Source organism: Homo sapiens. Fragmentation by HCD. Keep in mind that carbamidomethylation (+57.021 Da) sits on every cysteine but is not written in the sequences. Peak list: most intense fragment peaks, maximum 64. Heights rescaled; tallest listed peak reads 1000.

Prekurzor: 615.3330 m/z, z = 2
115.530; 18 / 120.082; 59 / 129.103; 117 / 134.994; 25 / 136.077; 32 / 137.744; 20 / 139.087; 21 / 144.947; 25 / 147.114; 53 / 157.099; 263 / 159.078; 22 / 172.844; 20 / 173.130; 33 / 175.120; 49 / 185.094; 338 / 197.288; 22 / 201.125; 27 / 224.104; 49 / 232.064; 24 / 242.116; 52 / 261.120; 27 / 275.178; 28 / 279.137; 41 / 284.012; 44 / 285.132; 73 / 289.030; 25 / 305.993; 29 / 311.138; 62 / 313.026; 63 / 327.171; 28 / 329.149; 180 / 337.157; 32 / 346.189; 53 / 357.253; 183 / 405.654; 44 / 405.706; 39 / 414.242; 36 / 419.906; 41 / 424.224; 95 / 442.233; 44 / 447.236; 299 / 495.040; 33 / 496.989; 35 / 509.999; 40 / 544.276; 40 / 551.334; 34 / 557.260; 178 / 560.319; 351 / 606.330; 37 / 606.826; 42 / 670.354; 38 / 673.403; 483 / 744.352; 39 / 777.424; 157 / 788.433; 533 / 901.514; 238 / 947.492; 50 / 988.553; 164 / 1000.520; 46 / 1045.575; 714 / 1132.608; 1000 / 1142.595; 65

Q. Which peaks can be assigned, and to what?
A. 175.120 [y1 +R], 346.189 [y3 +GN], 447.236 [y4 +T], 560.319 [y5 +L], 673.403 [y6 +L], 788.433 [y7 +D], 901.514 [y8 +L], 988.553 [y9 +S], 1045.575 [y10 +G], 1132.608 [y11 +S], 185.094 [b2 +PS], 242.116 [b3 +G], 329.149 [b4 +S], 442.233 [b5 +L], 557.260 [b6 +D], 670.354 [b7 +L], 224.104 [b3-H2O], 311.138 [b4-H2O], 424.224 [b5-H2O], 157.099 [a2], 414.242 [a5], 606.330 [prec-H2O 2+], 606.826 [prec-NH3 2+], 159.078 [TG internal], 173.130 [SL-CO internal], 201.125 [SL internal]

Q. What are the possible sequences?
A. PSGSLDLLTGNR
Conf.: very high

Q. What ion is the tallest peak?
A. m/z 1132.608 is labelled y11, which refers to the last 11 residues (SGSLDLLTGNR), charge 1+.

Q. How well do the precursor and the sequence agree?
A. The m/z should be 615.3279 in theory, so the error is +8.4 ppm.

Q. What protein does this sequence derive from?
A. Centrosomal protein of 170 kDa protein B (CEP170B, Q9Y4F5), residues 1515 to 1526.